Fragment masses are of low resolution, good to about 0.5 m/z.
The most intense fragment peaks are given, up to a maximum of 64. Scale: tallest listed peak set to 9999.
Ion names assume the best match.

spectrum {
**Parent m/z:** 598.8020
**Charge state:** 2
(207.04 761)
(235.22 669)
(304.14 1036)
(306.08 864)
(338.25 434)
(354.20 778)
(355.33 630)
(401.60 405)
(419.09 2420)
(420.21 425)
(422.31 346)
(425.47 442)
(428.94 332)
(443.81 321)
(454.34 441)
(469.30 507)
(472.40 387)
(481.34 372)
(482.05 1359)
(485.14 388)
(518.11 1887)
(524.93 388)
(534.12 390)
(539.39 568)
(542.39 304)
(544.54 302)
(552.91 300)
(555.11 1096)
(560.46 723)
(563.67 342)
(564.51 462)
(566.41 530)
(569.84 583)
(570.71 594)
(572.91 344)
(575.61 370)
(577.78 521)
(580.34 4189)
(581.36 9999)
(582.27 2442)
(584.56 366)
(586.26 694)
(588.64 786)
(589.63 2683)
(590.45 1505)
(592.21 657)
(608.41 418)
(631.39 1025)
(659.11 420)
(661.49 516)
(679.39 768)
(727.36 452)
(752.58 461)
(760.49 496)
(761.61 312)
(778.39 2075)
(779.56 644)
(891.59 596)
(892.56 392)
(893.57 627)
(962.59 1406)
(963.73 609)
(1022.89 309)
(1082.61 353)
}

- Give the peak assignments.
  304.14 = y(2) | 518.11 = y(4) | 631.39 = y(5) | 891.59 = y(7) | 962.59 = y(8) | 482.05 = y(8)^2+ | 555.11 = y(9)^2+ | 235.22 = b(2) | 306.08 = b(3) | 566.41 = b(5) | 679.39 = b(6) | 893.57 = b(8) | 207.04 = a(2) | 419.09 = y(3) or b(4) | 778.39 = y(6) or b(7) | 589.63 = parent-H2O^2+ | 892.56 = y(7) M+1 | 963.73 = y(8) M+1

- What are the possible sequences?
  SFALM(ox)LVDER, near certain, 99%

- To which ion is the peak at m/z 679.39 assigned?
  m/z 679.39 is b(6): the first 6 residues (SFALML), charge 1+.

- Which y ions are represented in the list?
  y2, y4, y5, y7, y8 and y9.

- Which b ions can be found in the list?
  b2, b3, b5, b6 and b8.